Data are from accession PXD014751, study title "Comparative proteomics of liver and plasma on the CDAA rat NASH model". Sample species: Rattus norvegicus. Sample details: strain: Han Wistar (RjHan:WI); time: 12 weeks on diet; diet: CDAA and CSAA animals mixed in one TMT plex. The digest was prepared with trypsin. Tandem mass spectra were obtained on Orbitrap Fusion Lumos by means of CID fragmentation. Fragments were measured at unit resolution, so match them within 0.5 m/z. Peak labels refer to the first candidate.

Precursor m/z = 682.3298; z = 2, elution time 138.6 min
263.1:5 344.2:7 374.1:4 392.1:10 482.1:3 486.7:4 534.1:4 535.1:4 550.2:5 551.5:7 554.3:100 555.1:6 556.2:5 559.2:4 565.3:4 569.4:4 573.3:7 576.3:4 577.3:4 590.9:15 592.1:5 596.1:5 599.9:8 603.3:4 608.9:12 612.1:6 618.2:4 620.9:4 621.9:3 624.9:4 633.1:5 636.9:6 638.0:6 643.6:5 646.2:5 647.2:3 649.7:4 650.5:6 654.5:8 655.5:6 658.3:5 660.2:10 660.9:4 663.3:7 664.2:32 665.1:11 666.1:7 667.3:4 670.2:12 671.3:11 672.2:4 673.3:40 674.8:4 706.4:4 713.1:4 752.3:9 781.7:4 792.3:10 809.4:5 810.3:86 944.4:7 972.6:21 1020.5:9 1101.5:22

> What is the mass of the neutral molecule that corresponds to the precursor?
1362.645 Da, calculated as (m/z − 1.00728) × 2.

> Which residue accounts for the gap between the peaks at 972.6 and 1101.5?
Taking the difference yields 128.9, in agreement with glutamate (E), residue mass 129.0.

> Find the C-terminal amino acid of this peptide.
E = glutamate.

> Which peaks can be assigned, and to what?
y2 (263.1) | y3 (392.1) | y5 (612.1) | y7 (810.3) | y9 (1020.5) | b1 (344.2) | b3 (554.3) | b5 (752.3) | b6 (809.4) | b7 (972.6) | b8 (1101.5) | y3-18 (374.1) | y7-18 (792.3) | precursor-18(2+) (673.3)

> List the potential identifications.
* (tmt)-NPLPTGYEDE	confident, 99%

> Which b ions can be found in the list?
b1, b3, b5, b6, b7 and b8.